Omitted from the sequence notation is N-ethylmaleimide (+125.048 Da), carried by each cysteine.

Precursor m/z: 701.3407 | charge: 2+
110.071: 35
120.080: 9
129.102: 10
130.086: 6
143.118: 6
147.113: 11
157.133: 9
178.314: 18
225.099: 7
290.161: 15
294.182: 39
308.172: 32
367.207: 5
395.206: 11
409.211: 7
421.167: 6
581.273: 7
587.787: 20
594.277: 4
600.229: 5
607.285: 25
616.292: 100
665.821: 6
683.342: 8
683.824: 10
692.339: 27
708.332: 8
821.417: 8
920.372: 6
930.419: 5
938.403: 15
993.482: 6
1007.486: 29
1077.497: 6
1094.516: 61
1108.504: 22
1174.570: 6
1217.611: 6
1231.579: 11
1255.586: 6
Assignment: AVHSGELNNADFK [99%]
Chemical formula: C60H92N18O21
Calculated monoisotopic mass: 1400.6684 Da
Precursor error: -1.1 ppm
Share of listed intensity explained: 81%
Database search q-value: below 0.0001
Precursor neutral mass: 1400.667 Da
Residues whose order the peaks leave open: G5-E6, N8-A10
Fragment ions: immonium H 110.071, immonium F 120.080, y1-H2O+ 129.102, y1-NH3+ 130.086, a2+ 143.118, y1+ 147.113, int(HS) 225.099, b3-H2O+ 290.161, y2+ 294.182, b3+ 308.172, b4+ 395.206, y3+ 409.211, b6+ 581.273, y11-H2O++ 607.285, y11++ 616.292, y12++ 665.821, precursor-H2O++ 692.339, y6+ 708.332, y7+ 821.417, b10+ 993.482, y9+ 1007.486, y10-NH3+ 1077.497, y10+ 1094.516, b11+ 1108.504, y11+ 1231.579, b12+ 1255.586

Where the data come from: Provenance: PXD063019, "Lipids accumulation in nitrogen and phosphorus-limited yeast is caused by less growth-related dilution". Species in the dataset: Yarrowia lipolytica and Rhodotorula toruloides. Protease for the digest: trypsin. Fragmentation method: HCD.